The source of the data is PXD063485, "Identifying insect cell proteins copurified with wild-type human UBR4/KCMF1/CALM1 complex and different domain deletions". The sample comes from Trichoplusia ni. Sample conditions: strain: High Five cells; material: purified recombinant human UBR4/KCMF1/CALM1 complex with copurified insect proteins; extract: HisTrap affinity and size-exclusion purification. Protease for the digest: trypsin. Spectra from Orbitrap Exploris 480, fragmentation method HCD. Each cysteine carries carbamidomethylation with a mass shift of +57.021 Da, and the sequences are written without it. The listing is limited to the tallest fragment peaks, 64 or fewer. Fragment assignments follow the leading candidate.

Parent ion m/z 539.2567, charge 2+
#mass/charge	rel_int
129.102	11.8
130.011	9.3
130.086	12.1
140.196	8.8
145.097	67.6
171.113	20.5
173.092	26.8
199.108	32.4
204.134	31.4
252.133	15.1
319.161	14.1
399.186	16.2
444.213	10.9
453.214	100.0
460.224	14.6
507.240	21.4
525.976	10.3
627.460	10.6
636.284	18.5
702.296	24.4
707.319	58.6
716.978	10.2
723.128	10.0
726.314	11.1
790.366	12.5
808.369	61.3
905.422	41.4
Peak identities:
  129.102 y1-H2O
  130.086 y1-NH3
  145.097 a2
  171.113 int PT-CO
  173.092 b2
  199.108 int PT
  204.134 y2
  252.133 b3-H2O
  319.161 y3
  399.186 int PTAE
  444.213 y9-H2O^2
  453.214 y9^2
  507.240 y5
  636.284 y6
  707.319 y7
  808.369 y8
  905.422 y9
Best match: TAPTAETSN[Deamidated]GK
Probability: 98%
Not ruled out: nothing close
Modifications: deamidation on N9; Chemical formula: C43H72N12O20; Calculated mass: 1076.4986 Da; Error: +0.2 ppm; Matched intensity: 82%; Backbone bonds with an ion: 7 of 10; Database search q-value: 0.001; Neutral mass: 1076.499 Da